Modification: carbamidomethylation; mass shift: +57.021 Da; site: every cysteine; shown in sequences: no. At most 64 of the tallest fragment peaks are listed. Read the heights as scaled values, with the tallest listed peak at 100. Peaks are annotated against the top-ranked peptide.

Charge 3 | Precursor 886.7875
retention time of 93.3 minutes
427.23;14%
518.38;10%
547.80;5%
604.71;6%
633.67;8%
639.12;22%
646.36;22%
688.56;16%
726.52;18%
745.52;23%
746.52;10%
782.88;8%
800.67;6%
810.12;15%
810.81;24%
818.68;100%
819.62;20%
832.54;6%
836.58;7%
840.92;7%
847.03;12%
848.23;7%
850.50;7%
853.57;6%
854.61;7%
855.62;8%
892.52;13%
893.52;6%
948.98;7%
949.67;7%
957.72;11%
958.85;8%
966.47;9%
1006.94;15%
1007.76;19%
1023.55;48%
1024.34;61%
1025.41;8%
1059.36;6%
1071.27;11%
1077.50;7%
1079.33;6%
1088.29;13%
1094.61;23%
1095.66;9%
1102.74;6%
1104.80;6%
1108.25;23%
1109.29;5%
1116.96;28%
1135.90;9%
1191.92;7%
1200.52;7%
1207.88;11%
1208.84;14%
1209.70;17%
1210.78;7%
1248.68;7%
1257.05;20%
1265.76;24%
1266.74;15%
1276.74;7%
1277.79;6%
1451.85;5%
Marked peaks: 518.38 [y4]; 646.36 [y5 +Q]; 745.52 [y6 +V]; 892.52 [y7 +F]; 1023.55 [y8 +M]; 1265.76 [y11 +GNA]; 1451.85 [y13 +SV]; 726.52 [y13^2]; 847.03 [y15^2 +QL]; 1024.34 [y18^2 +NQL]; 1116.96 [y20^2 +PS]; 427.23 [b4]; 853.57 [b8]; 966.47 [b9 +L]; 818.68 [b16^2]; 957.72 [b18^2 +MF]; 1006.94 [b19^2 +V]; 1071.27 [b20^2 +Q]; 1135.90 [b21^2 +E]; 1257.05 [b23^2 +EL]; 1248.68 [y11-NH3]; 1276.74 [b12-H2O]; 639.12 [b12-H2O^2]; 688.56 [b13-H2O^2]; 1094.61 [y9 or b10]; 746.52 [y6 M+1]; 893.52 [y7 M+1]; 1266.74 [y11 M+1]; 1277.79 [b12-H2O M+1]
Interpretation: ALNQPSNQLQLSVGNAMFVQEELK
Confidence: confident, 99%
Modifications: none
Precursor error: -2.9 ppm
Share of listed intensity explained: 63%
Cleavages seen: 13 of 23
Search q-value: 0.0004
Neutral mass: 2657.341 Da
Cleavage: one end was not made by the enzyme

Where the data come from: The enzyme used for digestion was trypsin. Spectra were recorded on LTQ Orbitrap Velos using CID fragmentation. Fragment tolerance: 0.5 m/z.